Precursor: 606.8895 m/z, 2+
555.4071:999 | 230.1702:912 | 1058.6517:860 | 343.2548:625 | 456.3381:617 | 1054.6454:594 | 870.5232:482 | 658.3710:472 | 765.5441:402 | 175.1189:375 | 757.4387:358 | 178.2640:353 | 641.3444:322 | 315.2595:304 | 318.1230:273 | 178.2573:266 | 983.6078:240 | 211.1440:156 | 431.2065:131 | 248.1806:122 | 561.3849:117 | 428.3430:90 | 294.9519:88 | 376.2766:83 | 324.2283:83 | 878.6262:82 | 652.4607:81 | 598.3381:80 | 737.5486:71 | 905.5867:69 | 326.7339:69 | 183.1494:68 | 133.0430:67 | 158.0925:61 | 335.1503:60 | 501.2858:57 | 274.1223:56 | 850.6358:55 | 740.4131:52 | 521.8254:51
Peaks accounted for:
  175.12 y1 +R
  335.15 y2 +C(+57.02)
  658.37 y5 +PLL
  757.44 y6 +V
  870.52 y7 +I
  343.25 b1 +(+229.16)-L
  456.34 b2 +I
  555.41 b3 +V
  652.46 b4 +P
  765.54 b5 +L
  878.63 b6 +L
  158.09 y1-NH3
  318.12 y2-NH3
  431.21 y3-NH3
  641.34 y5-NH3
  740.41 y6-NH3
  315.26 a1
  428.34 a2
  737.55 a5
  850.64 a6
  183.15 int PL-CO
  211.14 int PL
  274.12 int LC(+57.02)
  324.23 int PLL
  133.04 Imm-C(cam)
  230.17 whole tag
Shortlist: {"(+229.16)-LIVPLLC(+57.02)R": "very strong"}
Chemical formula: C53[13C]4H102N13[15N]O12S; Calculated monoisotopic mass: 1211.7627 Da; Share of listed intensity explained: 70%; Cleavages seen: 7 of 7; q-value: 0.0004; Species: Cricetulus griseus; Stretches of unproven order: none

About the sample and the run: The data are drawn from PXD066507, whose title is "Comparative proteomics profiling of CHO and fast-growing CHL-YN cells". Source organism: Cricetulus griseus. Sample details: tmt channels: CHO-K1-IgG cells, CHL-YN-IgG cells, lung tissue (triplicates); fraction: 23. The protease used was trypsin. Which instrument and fragmentation? Orbitrap Fusion Lumos and HCD.